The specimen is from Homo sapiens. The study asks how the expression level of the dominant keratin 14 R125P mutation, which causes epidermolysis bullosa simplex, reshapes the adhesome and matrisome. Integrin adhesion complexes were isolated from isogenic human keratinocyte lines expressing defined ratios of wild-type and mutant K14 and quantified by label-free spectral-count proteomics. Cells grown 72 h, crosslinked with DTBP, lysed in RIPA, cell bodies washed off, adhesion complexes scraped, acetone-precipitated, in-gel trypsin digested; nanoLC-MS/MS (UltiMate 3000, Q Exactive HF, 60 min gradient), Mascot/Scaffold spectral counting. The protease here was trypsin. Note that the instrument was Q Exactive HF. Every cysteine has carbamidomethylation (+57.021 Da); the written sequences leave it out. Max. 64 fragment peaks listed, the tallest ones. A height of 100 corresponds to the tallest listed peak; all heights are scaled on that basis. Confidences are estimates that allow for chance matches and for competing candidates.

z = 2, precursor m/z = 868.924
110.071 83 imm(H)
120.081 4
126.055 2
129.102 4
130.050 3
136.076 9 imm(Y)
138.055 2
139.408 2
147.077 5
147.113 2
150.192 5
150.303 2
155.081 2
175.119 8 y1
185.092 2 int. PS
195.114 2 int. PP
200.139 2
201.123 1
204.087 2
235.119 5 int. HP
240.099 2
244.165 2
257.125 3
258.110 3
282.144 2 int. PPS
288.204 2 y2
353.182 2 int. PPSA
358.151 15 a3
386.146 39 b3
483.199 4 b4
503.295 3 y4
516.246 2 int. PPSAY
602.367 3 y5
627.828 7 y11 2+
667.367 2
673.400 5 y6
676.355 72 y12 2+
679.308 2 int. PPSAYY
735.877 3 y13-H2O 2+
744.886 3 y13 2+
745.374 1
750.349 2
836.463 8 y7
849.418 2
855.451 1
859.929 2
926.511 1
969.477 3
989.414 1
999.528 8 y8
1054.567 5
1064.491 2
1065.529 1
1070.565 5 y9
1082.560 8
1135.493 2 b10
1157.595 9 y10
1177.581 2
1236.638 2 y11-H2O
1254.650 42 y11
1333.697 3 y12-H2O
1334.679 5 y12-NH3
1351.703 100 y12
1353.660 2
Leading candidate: [Formyl]-GYHPPSAYYAVSQLR
Posterior probability: 0.90
Close rivals: none close
Matched intensity: 84%
Cleavages seen: 12 of 14
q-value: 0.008
Species: Homo sapiens
Residues the ladder does not order: G1-Y2, S12-Q13